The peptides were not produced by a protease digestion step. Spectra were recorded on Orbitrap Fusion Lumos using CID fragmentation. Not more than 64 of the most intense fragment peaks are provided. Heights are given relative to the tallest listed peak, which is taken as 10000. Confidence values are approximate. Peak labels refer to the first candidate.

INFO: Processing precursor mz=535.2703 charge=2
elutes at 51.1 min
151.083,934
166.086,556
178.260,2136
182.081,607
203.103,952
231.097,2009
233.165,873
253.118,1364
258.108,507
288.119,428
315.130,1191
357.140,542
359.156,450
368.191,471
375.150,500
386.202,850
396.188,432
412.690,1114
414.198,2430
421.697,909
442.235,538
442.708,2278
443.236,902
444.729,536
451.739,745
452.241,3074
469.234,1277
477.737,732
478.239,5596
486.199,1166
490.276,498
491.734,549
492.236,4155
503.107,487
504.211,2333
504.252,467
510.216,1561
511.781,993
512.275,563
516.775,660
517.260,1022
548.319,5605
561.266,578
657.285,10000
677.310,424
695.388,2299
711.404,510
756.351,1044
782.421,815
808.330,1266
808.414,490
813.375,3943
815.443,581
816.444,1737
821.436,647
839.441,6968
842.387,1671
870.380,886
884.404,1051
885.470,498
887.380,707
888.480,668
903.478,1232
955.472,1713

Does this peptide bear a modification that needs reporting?
No.

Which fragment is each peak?
* 182.081 = y1
* 548.319 = y4
* 695.388 = y5
* 782.421 = y6
* 839.441 = y7
* 231.097 = b2
* 288.119 = b3
* 375.150 = b4
* 444.729 = b8++
* 821.436 = y7-H2O
* 357.140 = b4-H2O
* 504.211 = b5-H2O
* 203.103 = a2

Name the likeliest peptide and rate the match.
TEGSFPLRY [0.99]

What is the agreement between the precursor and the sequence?
The calculated m/z comes out at 535.2693, for an error of +1.9 ppm.